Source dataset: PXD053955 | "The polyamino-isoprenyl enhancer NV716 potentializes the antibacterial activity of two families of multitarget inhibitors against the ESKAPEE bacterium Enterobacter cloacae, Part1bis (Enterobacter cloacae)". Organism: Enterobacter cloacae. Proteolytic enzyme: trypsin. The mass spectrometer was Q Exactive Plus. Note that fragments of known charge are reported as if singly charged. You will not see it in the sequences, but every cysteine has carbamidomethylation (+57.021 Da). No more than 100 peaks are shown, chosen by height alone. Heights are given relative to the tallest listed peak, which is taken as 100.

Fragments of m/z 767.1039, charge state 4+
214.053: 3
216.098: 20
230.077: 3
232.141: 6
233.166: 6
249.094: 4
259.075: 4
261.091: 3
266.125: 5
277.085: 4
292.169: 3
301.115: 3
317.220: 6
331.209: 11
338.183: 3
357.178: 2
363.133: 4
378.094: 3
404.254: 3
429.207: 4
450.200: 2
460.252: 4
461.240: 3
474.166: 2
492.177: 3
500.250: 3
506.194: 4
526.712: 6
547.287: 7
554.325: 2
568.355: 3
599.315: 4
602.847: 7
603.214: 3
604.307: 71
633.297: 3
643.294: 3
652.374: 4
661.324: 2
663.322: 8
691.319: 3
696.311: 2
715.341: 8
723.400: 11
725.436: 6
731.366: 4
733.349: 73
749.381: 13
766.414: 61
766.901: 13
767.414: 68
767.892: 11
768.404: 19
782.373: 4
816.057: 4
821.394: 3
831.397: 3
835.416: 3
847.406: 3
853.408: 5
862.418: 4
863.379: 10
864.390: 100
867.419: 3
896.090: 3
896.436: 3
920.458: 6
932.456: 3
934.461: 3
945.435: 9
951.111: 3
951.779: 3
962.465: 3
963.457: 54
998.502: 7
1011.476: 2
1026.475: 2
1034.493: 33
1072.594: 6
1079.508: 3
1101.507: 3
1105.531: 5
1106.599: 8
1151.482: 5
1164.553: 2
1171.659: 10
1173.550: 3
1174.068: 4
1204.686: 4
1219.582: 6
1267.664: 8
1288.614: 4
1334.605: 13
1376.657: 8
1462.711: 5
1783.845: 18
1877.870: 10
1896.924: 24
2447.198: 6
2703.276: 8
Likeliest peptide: NTM(ox)EQTPDHVLSAYKDNAAVMEGSEVGR
How sure: 0.99
Lower-ranked matches: nothing close
Modified residues: oxidation on M3
Chemical formula: C126H201N37O48S2
Monoisotopic mass: 3064.3866 Da
Error: -0.0 ppm
Matched intensity: 56%
Bond coverage: 21 of 27
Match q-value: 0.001
Protein's organism: Enterobacter cloacae
Precursor neutral mass: 3064.386 Da
Order taken from the database: N1-T2, P7-H9, S12-Y14, G27-R28
Ions assigned:
  232.141 y2
  331.209 y3
  460.252 y4
  547.287 y5
  604.307 y6
  733.349 y7
  864.390 y8
  963.457 y9
  1034.493 y10
  1105.531 y11
  1219.582 y12
  1334.605 y13
  1462.711 y14
  1783.845 y17
  1896.924 y18
  998.502 y19^2
  782.373 y22^3
  816.057 y23^3
  2703.276 y25
  216.098 b2
  363.133 b3
  492.177 b4
  1101.507 b20^2
  945.435 b26^3
  715.341 y7-H2O
  1164.553 y22-NH3^2
  474.166 b4-H2O
  603.214 b5-NH3
  526.712 b9-H2O^2
  1151.482 b10-H2O
  230.077 int DN
  259.075 int M(ox)E-H2O
  261.091 int ME
  277.085 int M(ox)E
  292.169 int YK
  301.115 int DNA
  429.207 int KDNA
  506.194 int TM(ox)EQ